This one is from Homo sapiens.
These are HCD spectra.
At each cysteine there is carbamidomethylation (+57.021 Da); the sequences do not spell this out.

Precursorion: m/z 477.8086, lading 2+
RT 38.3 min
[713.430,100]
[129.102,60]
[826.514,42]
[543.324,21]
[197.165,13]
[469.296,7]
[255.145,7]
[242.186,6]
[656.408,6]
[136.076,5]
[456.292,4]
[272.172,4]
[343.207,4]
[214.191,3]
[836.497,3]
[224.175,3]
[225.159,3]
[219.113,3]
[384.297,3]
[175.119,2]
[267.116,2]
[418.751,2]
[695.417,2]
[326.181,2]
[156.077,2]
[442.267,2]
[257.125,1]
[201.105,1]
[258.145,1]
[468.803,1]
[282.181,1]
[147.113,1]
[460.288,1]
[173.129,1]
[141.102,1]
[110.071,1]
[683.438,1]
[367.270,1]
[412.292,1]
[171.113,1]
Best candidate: KIGLSLAPR (confidence 0.99)
Theoretical neutral mass: 953.6022 Da
Precursor mass error: +0.5 ppm
Matched intensity: 69%
Backbone bonds with an ion: 8 of 8
Protein's organism: Homo sapiens
Precursor neutral mass: 953.603 Da
Order not shown by the fragments: none
Fragment assignments: [(713.430, "y7"), (826.514, "y8"), (543.324, "y5"), (469.296, "p-NH3^2+"), (255.145, "y2-NH3"), (242.186, "b2"), (656.408, "y6"), (456.292, "y4"), (272.172, "y2"), (343.207, "y3"), (214.191, "a2"), (224.175, "b2-H2O"), (225.159, "b2-NH3"), (384.297, "a4"), (175.119, "y1"), (695.417, "y7-H2O"), (326.181, "y3-NH3"), (258.145, "GLS internal"), (468.803, "p-H2O^2+"), (282.181, "b3-NH3"), (683.438, "b7"), (412.292, "b4"), (171.113, "IG internal")]